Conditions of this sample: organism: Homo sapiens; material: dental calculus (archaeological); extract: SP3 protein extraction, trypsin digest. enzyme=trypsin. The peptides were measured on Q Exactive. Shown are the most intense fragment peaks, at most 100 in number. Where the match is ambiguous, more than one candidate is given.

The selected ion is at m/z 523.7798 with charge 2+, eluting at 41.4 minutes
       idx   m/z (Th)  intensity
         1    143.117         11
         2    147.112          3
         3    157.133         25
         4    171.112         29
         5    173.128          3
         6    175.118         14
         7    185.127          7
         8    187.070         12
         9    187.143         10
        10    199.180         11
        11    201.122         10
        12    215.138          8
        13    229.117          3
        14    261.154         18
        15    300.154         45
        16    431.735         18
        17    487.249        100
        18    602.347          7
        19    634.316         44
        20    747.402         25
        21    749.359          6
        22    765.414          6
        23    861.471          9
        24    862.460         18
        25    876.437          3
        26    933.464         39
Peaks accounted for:
143.117 → a2
147.112 → y1
171.112 → b2
187.070 → internal-GE
261.154 → y3
300.154 → b3
487.249 → y5
634.316 → y6
747.402 → y7
876.437 → y8
933.464 → y9
Suggested sequence: LGELFPEGGK
Chance of being right: 0.99
Mods: none | Formula: C48H75N11O15 | Monoisotopic mass: 1045.5444 Da | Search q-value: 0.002 | Neutral mass: 1045.545 Da | Order not shown by the fragments: P6-E7